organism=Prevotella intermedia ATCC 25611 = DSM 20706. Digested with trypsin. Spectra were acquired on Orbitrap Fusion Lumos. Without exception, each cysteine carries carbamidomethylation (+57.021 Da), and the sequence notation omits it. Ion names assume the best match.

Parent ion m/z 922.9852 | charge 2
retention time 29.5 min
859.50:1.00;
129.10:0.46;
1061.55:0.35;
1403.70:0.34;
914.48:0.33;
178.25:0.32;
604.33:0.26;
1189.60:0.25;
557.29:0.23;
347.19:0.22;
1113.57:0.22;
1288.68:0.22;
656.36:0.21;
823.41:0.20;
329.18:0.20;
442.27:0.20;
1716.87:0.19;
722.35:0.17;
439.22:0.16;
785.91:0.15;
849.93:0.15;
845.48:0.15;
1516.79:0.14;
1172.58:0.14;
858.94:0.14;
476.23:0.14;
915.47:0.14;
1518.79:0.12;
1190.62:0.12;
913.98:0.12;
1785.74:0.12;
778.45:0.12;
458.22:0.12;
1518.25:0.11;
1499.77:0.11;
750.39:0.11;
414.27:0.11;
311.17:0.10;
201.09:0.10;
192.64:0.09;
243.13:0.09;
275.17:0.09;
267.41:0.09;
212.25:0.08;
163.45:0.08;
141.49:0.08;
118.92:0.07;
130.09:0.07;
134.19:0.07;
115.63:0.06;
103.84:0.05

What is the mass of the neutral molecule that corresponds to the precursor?
From (m/z − 1.00728) × 2 we get 1843.956 Da.

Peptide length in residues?
16 residues long.

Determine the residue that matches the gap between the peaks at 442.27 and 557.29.
Here the gap is 115.02, a match for aspartate (D) with its residue mass of 115.03.

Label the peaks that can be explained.
347.19 is y3 +AEK | 476.23 is y4 +E | 604.33 is y5 +K | 845.48 is y7 +LQ | 1061.55 is y9 +SE | 1189.60 is y10 +Q | 1288.68 is y11 +V | 1403.70 is y12 +D | 1516.79 is y13 +I | 823.41 is y14^2 +E | 1716.87 is y15 +A | 858.94 is y15^2 | 329.18 is b3 +KAE | 442.27 is b4 +I | 557.29 is b5 +D | 656.36 is b6 +V | 1113.57 is b10 | 849.93 is b15^2 | 129.10 is y1-18 | 130.09 is y1-17 | 458.22 is y4-18 | 1172.58 is y10-17 | 1499.77 is y13-17 | 750.39 is y13-17^2 | 311.17 is b3-18 | 414.27 is a4 | 913.98 is precursor-18^2 | 914.48 is precursor-17^2 | 201.09 is AE internal

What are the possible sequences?
KAEIDVQSELQKEAEK
Assignment confidence: almost certain
Lower-ranked matches: none

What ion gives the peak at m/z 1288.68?
The ion observed at m/z 1288.68 is y11. It represents the last 11 residues (VQSELQKEAEK), charge 1+.

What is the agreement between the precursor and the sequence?
The expected m/z is 922.9836, making the error +1.7 ppm.